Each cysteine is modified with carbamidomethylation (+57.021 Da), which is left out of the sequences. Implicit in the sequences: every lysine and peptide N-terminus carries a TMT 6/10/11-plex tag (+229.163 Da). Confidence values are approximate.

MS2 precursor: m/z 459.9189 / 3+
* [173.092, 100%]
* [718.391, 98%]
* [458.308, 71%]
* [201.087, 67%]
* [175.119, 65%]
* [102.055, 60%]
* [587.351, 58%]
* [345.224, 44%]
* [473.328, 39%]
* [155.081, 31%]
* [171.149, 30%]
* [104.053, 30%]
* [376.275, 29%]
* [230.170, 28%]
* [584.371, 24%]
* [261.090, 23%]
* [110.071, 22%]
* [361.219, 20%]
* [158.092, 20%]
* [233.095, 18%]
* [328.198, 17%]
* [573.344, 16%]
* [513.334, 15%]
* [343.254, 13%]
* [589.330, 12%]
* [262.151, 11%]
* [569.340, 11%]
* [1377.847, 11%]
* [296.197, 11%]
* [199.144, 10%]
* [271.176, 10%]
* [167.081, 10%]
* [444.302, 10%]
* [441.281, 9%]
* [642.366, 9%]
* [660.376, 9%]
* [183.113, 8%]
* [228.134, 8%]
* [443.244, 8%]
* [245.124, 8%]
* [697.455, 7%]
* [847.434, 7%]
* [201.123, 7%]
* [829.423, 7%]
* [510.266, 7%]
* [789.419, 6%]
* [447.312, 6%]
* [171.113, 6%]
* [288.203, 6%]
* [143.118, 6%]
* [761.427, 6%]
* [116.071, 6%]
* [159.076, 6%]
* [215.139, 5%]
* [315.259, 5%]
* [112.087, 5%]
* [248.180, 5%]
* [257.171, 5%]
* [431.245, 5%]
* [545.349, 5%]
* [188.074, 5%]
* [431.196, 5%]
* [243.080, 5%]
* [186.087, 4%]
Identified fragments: y1 = 175.119, immonium E = 102.055, whole tag = 230.170, y3 = 361.219, y1-NH3 = 158.092, b3 = 573.344, b1 = 343.254, y5 = 589.330, y2 = 262.151, b2 = 444.302, b4-H2O = 642.366, b4 = 660.376, y2-NH3 = 245.124, b5 = 789.419, a5 = 761.427, a1 = 315.259, immonium R-NH3 = 112.087, a3 = 545.349
Possible identities:
* ITESEEVVSR (firm)
Molecular formula: C55[13C]4H101N14[15N]O22
Monoisotopic mass: 1376.7350 Da
Precursor mass error: -0.1 ppm
Matched intensity: 25%
Backbone bonds with an ion: 8 of 9
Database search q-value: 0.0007
Protein match: Prelamin-A/C (LMNA, P02545)
Location: 63-72
Protein's organism: Homo sapiens
Measured neutral mass: 1376.735 Da
Residues the ladder does not order: E6-V7

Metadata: The sample material stems from Homo sapiens. Recorded for this sample: material: esophageal biopsy; multiplexed: Barrett's esophagus, paired adjacent normal and non-Barrett's control biopsies. The proteins were cleaved with trypsin. MS/MS acquired on Q Exactive HF-X. The software merged each recognised isotope cluster into one peak at charge 1.